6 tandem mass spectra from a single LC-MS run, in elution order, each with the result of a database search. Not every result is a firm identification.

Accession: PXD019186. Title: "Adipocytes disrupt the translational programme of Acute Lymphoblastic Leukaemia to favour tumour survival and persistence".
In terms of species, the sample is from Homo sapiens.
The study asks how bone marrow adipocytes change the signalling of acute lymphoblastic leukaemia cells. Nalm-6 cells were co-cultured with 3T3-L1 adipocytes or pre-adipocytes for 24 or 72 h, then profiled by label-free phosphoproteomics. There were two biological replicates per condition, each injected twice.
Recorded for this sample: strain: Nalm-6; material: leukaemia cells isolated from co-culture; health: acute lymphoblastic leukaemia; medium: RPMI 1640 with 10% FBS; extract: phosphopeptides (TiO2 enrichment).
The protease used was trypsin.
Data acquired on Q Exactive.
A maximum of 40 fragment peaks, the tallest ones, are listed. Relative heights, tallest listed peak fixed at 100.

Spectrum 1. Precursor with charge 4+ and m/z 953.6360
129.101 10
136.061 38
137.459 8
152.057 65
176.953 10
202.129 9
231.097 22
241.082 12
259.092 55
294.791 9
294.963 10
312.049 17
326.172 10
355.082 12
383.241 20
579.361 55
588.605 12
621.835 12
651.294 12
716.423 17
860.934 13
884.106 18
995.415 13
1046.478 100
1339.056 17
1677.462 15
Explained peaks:
383.24	y3
579.36	y5
716.42	y6
621.84	y11 2+
259.09	b2
129.10	y1-H2O
241.08	b2-H2O
231.10	a2
Peptide candidates: {"EELNGAMEHTNSNESDS(ph)S(ph)PGRS(ph)PMQAVHPVHVK": 0.10, "EELNGAMEHTNSNES(ph)DSS(ph)PGRS(ph)PMQAVHPVHVK": 0.10, "EELNGAMEHTNS(ph)NESDSS(ph)PGRS(ph)PMQAVHPVHVK": 0.10}

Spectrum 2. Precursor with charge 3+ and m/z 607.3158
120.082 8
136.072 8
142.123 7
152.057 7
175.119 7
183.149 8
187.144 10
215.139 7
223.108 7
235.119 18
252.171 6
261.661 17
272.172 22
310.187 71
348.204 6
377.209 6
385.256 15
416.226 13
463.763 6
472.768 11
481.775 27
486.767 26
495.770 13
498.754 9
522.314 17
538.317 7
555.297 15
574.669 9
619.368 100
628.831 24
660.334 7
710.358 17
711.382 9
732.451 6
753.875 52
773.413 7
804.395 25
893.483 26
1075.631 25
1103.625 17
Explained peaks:
175.12	y1
272.17	y2
385.26	y3
522.31	y4
261.66	y4 2+
619.37	y5
310.19	y5 2+
732.45	y6
628.83	y10 2+
235.12	int. PH
348.20	int. LPH
120.08	Imm-F
Peptide candidates: {"IIYGDPVT(ph)FLPHLPR at M+2": 0.95}

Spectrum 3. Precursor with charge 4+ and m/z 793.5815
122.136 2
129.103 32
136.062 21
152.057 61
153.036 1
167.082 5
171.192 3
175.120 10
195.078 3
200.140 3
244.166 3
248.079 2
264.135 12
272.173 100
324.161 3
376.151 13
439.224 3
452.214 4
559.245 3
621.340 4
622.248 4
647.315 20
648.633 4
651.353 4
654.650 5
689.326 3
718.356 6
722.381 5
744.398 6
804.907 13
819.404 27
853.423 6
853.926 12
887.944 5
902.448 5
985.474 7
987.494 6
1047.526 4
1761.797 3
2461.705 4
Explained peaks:
175.12	y1
272.17	y2
647.32	y5
324.16	y5 2+
718.36	y6
819.40	y7
987.49	y9
722.38	b8
200.14	int. AK
376.15	int. PYD
452.21	int. PGPAE
Peptide candidates: {"AAKPGPAEAPS(ph)PTAS(ph)PSGDAS(ph)PPATAPYDPR": 0.35, "AAKPGPAEAPS(ph)PTASPS(ph)GDAS(ph)PPATAPYDPR": 0.05}

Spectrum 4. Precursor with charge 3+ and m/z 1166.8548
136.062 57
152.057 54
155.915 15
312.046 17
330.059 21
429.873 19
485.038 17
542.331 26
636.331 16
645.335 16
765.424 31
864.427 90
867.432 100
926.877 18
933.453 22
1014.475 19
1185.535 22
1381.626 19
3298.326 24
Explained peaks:
542.33	y5
864.43	b8
645.34	b12 2+
867.43	b16 2+
1014.48	b18 2+
765.42	y8-H3PO4
636.33	b12-H2O 2+
Peptide candidates: {"SRPEAVSHPLNTVTEDMYTNGS(ph)PAPGS(ph)PAQVK at M+1": 0.55}

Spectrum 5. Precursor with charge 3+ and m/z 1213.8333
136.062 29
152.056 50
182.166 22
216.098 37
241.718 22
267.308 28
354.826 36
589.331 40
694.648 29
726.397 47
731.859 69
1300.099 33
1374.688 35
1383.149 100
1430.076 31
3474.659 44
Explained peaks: -
Peptide candidates: unidentified

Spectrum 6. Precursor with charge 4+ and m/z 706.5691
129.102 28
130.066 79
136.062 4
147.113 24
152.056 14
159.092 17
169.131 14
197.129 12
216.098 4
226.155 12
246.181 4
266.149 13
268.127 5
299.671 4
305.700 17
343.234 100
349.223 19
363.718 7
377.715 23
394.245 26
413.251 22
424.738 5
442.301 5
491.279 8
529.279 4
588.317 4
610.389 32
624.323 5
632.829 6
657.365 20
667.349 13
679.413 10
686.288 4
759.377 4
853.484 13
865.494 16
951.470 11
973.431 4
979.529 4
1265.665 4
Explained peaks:
147.11	y1
246.18	y2
343.23	y3
442.30	y4
610.39	y6
305.70	y6 2+
226.16	b2
394.25	b4
951.47	b9
129.10	y1-H2O
679.41	y7-H3PO4
759.38	y7-H2O
865.49	y8-H3PO4
979.53	y9-H3PO4
657.37	b7-H3PO4
377.72	b8-H3PO4 2+
853.48	b9-H3PO4
491.28	b10-H3PO4 2+
197.13	int. PV
216.10	int. QS
266.15	int. PPA
686.29	int. PPS(ph)PVQ
159.09	Imm-W
Peptide candidates: {"KPPAPPS(ph)PVQSQS(ph)PSTNWS(ph)PAVPVK": 0.80, "KPPAPPS(ph)PVQS(ph)QSPSTNWS(ph)PAVPVK": 0.15}